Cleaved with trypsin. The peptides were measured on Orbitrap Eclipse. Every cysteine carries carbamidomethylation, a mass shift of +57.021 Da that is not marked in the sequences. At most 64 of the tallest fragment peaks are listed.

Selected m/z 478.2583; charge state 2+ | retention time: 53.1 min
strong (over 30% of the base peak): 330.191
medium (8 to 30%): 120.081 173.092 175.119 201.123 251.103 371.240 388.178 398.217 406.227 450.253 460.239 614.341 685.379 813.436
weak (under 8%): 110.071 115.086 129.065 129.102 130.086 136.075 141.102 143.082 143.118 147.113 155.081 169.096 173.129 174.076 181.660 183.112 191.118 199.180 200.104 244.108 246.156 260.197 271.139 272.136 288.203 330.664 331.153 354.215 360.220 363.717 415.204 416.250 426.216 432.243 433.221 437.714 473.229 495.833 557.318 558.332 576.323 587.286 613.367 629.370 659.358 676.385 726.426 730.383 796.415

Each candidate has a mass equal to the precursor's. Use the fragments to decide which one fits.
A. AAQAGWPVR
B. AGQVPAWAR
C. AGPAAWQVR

Answer A: AAQAGWPVR. The counts of b and y ions that match are 8 for A, 4 for B and 3 for C.

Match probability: 0.99
Annotated peaks: y1+ (175.119); y3+ (371.240); y4+ (557.318); y5+ (614.341); y6+ (685.379); y7+ (813.436); b2+ (143.082); b3+ (271.139); y3-NH3+ (354.215); y7-NH3+ (796.415); a2+ (115.086)